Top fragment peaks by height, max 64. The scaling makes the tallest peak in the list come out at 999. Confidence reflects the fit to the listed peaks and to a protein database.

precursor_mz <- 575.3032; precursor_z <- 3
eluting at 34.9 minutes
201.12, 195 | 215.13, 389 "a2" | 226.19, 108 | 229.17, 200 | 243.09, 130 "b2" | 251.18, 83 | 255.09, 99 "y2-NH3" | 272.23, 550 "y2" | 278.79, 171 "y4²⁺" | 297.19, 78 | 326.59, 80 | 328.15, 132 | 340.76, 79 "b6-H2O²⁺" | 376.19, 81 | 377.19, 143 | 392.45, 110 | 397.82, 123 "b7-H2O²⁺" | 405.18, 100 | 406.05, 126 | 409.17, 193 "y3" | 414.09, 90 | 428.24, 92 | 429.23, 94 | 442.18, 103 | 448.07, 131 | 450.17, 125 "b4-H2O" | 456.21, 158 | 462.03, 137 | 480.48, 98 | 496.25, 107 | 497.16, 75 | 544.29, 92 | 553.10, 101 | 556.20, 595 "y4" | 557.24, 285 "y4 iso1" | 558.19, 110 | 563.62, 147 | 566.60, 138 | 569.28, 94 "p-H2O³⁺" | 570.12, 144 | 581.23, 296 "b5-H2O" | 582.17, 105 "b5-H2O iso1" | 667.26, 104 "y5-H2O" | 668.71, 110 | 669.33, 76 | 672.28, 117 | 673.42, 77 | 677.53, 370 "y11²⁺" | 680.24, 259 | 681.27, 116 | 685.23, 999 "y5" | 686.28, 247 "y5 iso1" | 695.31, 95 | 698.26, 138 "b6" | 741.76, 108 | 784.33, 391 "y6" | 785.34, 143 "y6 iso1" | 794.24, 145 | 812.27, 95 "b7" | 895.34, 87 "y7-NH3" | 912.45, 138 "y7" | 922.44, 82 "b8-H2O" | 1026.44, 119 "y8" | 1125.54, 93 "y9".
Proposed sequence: EIKPMVNQVEFHPR
ID confidence: 0.99
Molecular formula: C77H122N22O21S; Monoisotopic mass: 1722.8876 Da; Matched intensity: 59%; Bonds covered: 10 of 13; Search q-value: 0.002; Protein match: Glyoxal reductase (yvgN, O32210); Position in protein: 156-169; Taxon: Bacillus subtilis; Observed mass: 1722.888 Da; Order taken from the database: E1-I2, P4-M5, P13-R14

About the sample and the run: Sample organism: Bacillus subtilis subsp. subtilis NCIB 3610 = ATCC 6051 = DSM 10. Conditions of this sample: strain: NCIB 3610; material: pellicle biofilm cells; time: 28 h. The protease here was trypsin. Fragment ions were generated by HCD. Fragments were measured at unit resolution, so match them within 0.5 m/z.